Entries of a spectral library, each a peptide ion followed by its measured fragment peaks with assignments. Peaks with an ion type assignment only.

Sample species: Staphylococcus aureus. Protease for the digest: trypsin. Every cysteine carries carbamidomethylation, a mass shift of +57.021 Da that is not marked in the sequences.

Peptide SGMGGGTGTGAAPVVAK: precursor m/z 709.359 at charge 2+
> 104.05 = 59 (Imm-M)
> 129.10 = 50 (y1-18)
> 130.09 = 22 (y1-17)
> 147.11 = 48 (y1)
> 200.14 = 13 (y2-18)
> 218.15 = 45 (y2)
> 317.22 = 24 (y3)
> 477.77 = 100 (y11-17^2+)
> 513.34 = 70 (y5)
> 530.20 = 14 (b7-18)
> 584.38 = 16 (y6)
> 655.41 = 12 (y7)
> 700.36 = 15 (parent-18^2+)
> 700.85 = 25 (parent-17^2+)
> 712.43 = 49 (y8)
> 813.48 = 26 (y9)
> 870.50 = 70 (y10)
> 887.37 = 13 (b12-18)
> 954.54 = 17 (y11-17)
> 971.55 = 18 (y11)
> 1028.56 = 15 (y12)
> 1085.60 = 16 (y13)
> 1142.62 = 25 (y14)
Match confidence: 99%